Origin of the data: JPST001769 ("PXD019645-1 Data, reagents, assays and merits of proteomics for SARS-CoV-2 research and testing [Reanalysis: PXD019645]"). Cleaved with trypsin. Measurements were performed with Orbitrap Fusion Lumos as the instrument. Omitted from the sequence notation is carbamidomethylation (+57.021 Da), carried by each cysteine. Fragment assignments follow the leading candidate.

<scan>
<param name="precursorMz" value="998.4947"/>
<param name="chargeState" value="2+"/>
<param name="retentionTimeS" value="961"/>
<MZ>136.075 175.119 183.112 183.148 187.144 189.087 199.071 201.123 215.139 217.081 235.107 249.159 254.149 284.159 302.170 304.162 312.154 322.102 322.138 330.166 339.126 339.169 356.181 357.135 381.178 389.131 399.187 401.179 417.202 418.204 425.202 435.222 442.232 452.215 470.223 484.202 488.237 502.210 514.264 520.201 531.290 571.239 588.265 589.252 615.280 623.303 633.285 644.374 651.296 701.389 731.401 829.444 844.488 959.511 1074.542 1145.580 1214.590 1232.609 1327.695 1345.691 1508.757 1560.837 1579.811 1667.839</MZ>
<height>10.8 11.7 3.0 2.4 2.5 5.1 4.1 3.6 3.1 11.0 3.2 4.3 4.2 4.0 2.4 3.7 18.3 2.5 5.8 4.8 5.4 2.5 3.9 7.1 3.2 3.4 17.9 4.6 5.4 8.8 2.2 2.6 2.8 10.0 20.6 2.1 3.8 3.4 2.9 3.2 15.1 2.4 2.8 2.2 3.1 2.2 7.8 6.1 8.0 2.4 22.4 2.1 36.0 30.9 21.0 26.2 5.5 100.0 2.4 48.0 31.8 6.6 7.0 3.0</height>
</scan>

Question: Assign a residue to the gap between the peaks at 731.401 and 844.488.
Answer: Peak-to-peak difference 113.087; matches leucine or isoleucine (L/I), residue mass 113.084.

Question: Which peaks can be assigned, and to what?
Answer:
mz,ion
136.08,imm(Y)
175.12,y1
183.11,LS-18 internal
187.14,TL-28 internal
189.09,a2
199.07,b2-18
201.12,LS internal
215.14,TL internal
217.08,b2
235.11,AY internal
302.17,a3
304.16,y2
312.15,b3-18
322.14,SAY internal
330.17,b3
389.13,SADD internal
399.19,b4-18
401.18,y3-17
417.20,b4
418.20,y3
435.22,LSAY internal
470.22,b5-18
488.24,b5
514.26,y4-17
531.29,y4
623.30,a6
633.29,b6-18
644.37,y5
651.30,b6
731.40,y6
844.49,y7
959.51,y8
1074.54,y9
1145.58,y10
1214.59,y11-18
1232.61,y11
1327.70,y12-18
1345.69,y12
1508.76,y13
1579.81,y14

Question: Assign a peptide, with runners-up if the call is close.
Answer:
1. DTLSAYISADDISILNER (prob. 99%)

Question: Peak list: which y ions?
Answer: y1, y2, y3, y4, y5, y6, y7, y8, y9, y10, y11, y12, y13 and y14.

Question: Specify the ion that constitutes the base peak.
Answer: The peak at m/z 1232.609 comes from y11, that is, the last 11 residues (SADDISILNER), charge 1+.